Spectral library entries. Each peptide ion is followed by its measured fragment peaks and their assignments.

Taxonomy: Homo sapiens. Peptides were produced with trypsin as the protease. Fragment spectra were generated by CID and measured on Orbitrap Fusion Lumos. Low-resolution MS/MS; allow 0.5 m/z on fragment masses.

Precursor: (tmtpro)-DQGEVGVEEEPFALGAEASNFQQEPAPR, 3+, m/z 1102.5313
[
440.3 61% (y4)
441.2 28%
569.3 47% (y5)
570.3 23% (y5 iso1)
697.4 18% (y6)
698.3 15%
825.5 33% (y7)
826.4 17% (y7 iso1)
833.5 36% (b5)
834.5 19% (b5 iso1)
846.9 26%
847.5 16%
903.4 13% (b14²⁺)
903.9 19%
965.9 19% (y18²⁺)
966.5 15%
967.0 13%
972.5 33% (y8)
973.4 20% (y8 iso1)
974.4 15%
989.5 36% (b7)
990.5 35%
1062.5 13%
1067.5 24% (b18²⁺)
1070.8 15%
1085.5 16% (y20-H2O²⁺)
1086.6 18% (y9)
1087.6 24%
1088.5 16%
1118.6 22% (b8)
1119.6 18% (b8 iso1)
1120.5 15%
1173.6 25% (y10)
1174.6 34%
1175.7 20%
1241.6 30% (b21²⁺)
1242.1 67%
1242.7 30%
1244.7 17% (y11)
1245.7 34%
1246.6 17%
1247.6 18% (b9)
1248.7 15% (b9 iso1)
1361.1 22%
1361.6 18%
1362.7 14%
1369.7 48%
1370.2 52%
1370.6 28%
1373.7 13% (y12)
1376.7 94% (b10)
1377.6 92% (b10 iso1)
1378.7 45%
1426.1 16%
1434.2 23%
1434.6 100%
1435.1 37%
1435.7 16%
1491.7 16%
1502.6 14%
1519.3 13%
1621.8 14%
1804.9 16% (b14)
1805.9 27%
]
Reliability: near certain

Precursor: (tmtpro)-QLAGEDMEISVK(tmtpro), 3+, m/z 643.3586
[
375.7 2%
376.2 1%
388.3 1%
433.2 2%
450.3 2%
451.0 4%
451.4 77% (y1)
452.3 25% (y1 iso1)
453.3 3%
459.8 1%
460.2 1%
525.2 3% (b7²⁺)
525.8 2%
532.4 1%
546.3 2%
550.4 11% (y2)
551.3 5% (y2 iso1)
581.3 1%
589.8 15% (b8²⁺)
590.3 9%
590.8 4%
610.4 2%
617.4 4% (b3)
619.4 2%
632.0 1%
634.9 1%
637.5 9%
638.4 3%
646.3 1%
646.7 5%
680.8 10% (b10-H2O²⁺)
681.4 19%
682.2 2%
689.8 10%
690.3 16% (b10²⁺)
690.9 4%
730.0 1%
730.4 48% (b11-H2O²⁺)
730.9 100%
731.5 29%
732.4 3%
739.3 5%
740.0 15%
750.5 2%
751.5 1%
803.5 2% (b5)
804.5 1% (b5 iso1)
887.0 1%
918.5 2% (b6)
919.6 1% (b6 iso1)
1049.6 2% (b7)
1178.6 4% (b8)
1179.6 4%
1180.6 2%
1361.7 1%
]
Reliability: near certain

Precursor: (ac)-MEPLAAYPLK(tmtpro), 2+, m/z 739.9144
[
348.4 3%
353.2 2%
439.8 2%
451.3 12% (y1)
508.4 2%
513.3 3% (b4)
516.2 2%
546.3 2%
547.3 9% (y2-NH3)
548.4 17%
549.4 2%
564.4 5% (y2)
566.3 3% (b5-H2O)
580.1 2%
584.2 21% (b5)
585.0 2%
585.3 2%
588.8 14% (y8²⁺)
589.4 10%
653.4 6% (y9²⁺)
655.4 48% (b6)
656.3 9% (b6 iso1)
660.3 2%
661.5 100% (y3)
662.4 19% (y3 iso1)
689.8 2%
690.4 2%
694.4 4%
695.4 4%
727.9 2%
728.8 3%
730.9 3% (p-H2O²⁺)
731.3 2%
731.9 2%
749.3 2%
749.8 2%
754.3 6%
754.9 5%
761.3 2%
787.9 2%
798.6 3%
817.8 2%
818.4 64% (b7)
819.4 20% (b7 iso1)
824.5 40% (y4)
825.5 12% (y4 iso1)
827.2 4%
827.9 22%
828.4 24%
835.5 2%
835.9 2%
836.4 6%
837.3 2%
885.3 2%
895.5 14% (y5)
896.5 3% (y5 iso1)
910.5 2%
929.1 2%
933.4 6%
934.1 3%
934.8 3%
935.3 3%
966.6 4% (y6)
1111.5 4%
]
Reliability: near certain